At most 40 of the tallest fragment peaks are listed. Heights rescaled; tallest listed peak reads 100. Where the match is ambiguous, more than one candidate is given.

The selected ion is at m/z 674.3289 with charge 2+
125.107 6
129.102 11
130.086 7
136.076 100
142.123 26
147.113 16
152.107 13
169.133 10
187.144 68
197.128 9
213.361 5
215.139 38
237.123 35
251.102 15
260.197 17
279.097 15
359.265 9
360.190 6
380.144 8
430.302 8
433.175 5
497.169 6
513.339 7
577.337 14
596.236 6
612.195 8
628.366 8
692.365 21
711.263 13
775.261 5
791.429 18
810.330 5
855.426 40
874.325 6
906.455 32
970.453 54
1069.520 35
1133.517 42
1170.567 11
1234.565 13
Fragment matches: 129.102 is y1-18, 130.086 is y1-17, 136.076 is immonium Y, 147.113 is y1, 187.144 is a2, 197.128 is b2-18, 215.139 is b2, 251.102 is YD-28 internal, 260.197 is y2, 279.097 is YD internal, 359.265 is y3, 360.190 is b3-18, 380.144 is TYD internal, 430.302 is y4, 433.175 is DM[Oxidation]AV internal, 497.169 is YDM[Oxidation]A internal, 513.339 is y5-64, 577.337 is y5, 628.366 is y6-64, 692.365 is y6, 791.429 is y7-64, 855.426 is y7, 906.455 is y8-64, 970.453 is y8, 1069.520 is y9-64, 1133.517 is y9, 1170.567 is y10-64, 1234.565 is y10
Possible identities:
1) LTYDYDM[Oxidation]AVIK (confidence 0.99)
Elemental formula: C61H94N12O20S
Calculated mass: 1346.6428 Da
Matched intensity: 82%
Bonds covered: 10 of 10
Protein's organism: Xenopus laevis
Neutral mass: 1346.643 Da

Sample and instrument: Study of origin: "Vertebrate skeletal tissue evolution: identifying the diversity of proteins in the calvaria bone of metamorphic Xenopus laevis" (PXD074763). Taxon: Xenopus laevis. The study characterises the protein composition of calvaria (frontoparietal) bone from metamorphic Xenopus laevis tadpoles, to compare variation between sister proteins produced by gene duplication. Bone matrix proteins were extracted sequentially with guanidine (E1) and then EDTA (E2) and analysed by shotgun proteomics. Digest: trypsin. The data come from Q Exactive HF-X. The peak lists were processed by MaxQuant, which moves fragments of known charge to their 1+ m/z.